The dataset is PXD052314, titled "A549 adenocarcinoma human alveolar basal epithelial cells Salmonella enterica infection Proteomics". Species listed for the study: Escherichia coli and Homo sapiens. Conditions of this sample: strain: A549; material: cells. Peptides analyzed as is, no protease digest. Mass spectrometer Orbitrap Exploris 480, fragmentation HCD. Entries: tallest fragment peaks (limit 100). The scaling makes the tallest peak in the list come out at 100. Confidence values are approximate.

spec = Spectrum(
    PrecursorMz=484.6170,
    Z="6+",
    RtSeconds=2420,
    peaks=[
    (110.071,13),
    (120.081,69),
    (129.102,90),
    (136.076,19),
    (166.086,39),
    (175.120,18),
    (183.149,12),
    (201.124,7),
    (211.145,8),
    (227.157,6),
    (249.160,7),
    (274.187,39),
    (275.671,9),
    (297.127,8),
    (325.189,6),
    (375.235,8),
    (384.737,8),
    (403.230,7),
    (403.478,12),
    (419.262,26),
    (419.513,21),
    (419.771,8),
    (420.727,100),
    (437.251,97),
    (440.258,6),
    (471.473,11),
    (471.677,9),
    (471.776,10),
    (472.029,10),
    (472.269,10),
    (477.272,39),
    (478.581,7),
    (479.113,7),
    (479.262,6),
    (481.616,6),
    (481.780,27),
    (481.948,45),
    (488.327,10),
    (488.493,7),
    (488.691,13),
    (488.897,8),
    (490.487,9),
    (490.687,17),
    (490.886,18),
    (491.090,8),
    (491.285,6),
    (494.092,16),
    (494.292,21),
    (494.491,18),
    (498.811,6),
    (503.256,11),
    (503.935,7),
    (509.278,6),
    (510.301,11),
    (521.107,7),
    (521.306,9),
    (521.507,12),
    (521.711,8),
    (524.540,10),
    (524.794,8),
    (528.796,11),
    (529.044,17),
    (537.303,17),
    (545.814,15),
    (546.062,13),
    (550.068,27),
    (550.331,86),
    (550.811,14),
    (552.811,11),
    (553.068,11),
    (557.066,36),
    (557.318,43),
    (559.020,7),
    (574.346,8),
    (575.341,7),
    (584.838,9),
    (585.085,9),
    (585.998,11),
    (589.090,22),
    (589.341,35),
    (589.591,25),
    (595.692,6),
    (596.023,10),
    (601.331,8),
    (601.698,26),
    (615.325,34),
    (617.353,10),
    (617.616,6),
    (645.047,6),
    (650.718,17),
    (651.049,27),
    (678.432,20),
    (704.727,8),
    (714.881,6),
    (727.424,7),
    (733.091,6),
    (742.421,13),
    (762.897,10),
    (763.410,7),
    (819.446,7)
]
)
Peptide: PRRAPFDLFENRKKKNNIKLYVR
Conf.: near certain, 99%
Molecular formula: C132H216N42O32; Error: +0.6 ppm; Bond coverage: 12 of 22; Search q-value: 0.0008; Measured neutral mass: 2901.658 Da
Marked peaks:
y1+: 175.120
y2+: 274.187
y3+: 437.251
y4+: 550.331
y4++: 275.671
y5+: 678.432
y8++: 510.301
y9++: 574.346
y14+++: 601.698
y15+++: 650.718
b7++: 420.727
b8++: 477.272
b9++: 550.811
b10++: 615.325
b14+++: 585.998
b17+++: 704.727
b18+++: 742.421
prec-H2O^6: 481.616
prec-NH3^6: 481.780
int RAPF: 472.269
Imm-F: 120.081
Imm-Y: 136.076
prec-NH3^6 iso1: 481.948
y15+++ iso1: 651.049